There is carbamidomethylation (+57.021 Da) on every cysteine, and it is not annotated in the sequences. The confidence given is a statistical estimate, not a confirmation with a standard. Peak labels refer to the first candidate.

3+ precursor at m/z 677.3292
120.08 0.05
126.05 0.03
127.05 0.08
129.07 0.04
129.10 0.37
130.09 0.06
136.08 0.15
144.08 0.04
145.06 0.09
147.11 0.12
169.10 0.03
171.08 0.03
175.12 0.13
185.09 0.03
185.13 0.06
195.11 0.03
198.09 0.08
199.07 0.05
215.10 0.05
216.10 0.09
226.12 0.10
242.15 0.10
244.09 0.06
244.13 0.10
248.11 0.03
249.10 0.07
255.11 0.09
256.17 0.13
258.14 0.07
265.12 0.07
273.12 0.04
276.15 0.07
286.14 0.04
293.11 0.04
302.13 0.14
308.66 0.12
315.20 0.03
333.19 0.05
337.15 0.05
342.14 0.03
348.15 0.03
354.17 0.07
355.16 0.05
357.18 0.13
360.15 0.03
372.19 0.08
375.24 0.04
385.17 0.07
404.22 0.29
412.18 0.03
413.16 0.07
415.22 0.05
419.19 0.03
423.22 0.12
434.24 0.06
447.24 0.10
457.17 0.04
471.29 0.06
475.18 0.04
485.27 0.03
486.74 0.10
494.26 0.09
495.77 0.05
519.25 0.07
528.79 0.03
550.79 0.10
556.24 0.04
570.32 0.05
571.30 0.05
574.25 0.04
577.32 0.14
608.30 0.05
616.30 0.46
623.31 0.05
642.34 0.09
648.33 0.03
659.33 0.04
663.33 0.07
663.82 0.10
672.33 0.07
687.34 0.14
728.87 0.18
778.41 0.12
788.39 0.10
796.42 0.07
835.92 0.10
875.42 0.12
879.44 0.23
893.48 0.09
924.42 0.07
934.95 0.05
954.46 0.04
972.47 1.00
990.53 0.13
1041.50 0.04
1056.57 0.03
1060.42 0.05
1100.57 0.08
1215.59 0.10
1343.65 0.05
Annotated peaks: y1 175.12, y3 333.19, y4 404.22, y5 519.25, y6 616.30, y6 2+ 308.66, y8 788.39, y9 875.42, y10 972.47, y10 2+ 486.74, y11 1100.57, y11 2+ 550.79, y12 1215.59, y12 2+ 608.30, y14 2+ 728.87, y15 2+ 778.41, y16 2+ 835.92, y17 2+ 879.44, b2 145.06, b3 273.12, b4 360.15, b5 475.18, b6 574.25, b13 1343.65, b13 2+ 672.33, y10-H2O 954.46, y18-NH3 2+ 934.95, b2-H2O 127.05, b3-H2O 255.11, b4-H2O 342.14, b5-H2O 457.17, b6-H2O 556.24, b13-H2O 2+ 663.33, internal AP 169.10, internal PS 185.09, internal SQ-H2O 198.09, internal DV 215.10, internal SQ 216.10, internal LQ 242.15, internal QD 244.09, internal DK 244.13, internal PST 286.14, internal SDV 302.13, internal APDA 355.16, internal LQD 357.18, internal QDK 372.19, internal SDVL 415.22, internal LQDK 485.27
Candidate sequences:
1) GSQSDVLQDKPSTAPDAASR (99%)
Cleavages seen: 16 of 19; Source protein: G2 and S phase-expressed protein 1 (Gtse1, Q8R080); Protein positions: 256-275

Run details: The specimen is from Mus musculus. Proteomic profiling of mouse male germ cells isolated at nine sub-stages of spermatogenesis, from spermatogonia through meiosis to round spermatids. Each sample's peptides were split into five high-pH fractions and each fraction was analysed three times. Conditions of this sample: material: male germ cells; time: round spermatids; fraction: fraction 1. The protease here was trypsin. Spectra were recorded on Q Exactive HF using HCD fragmentation.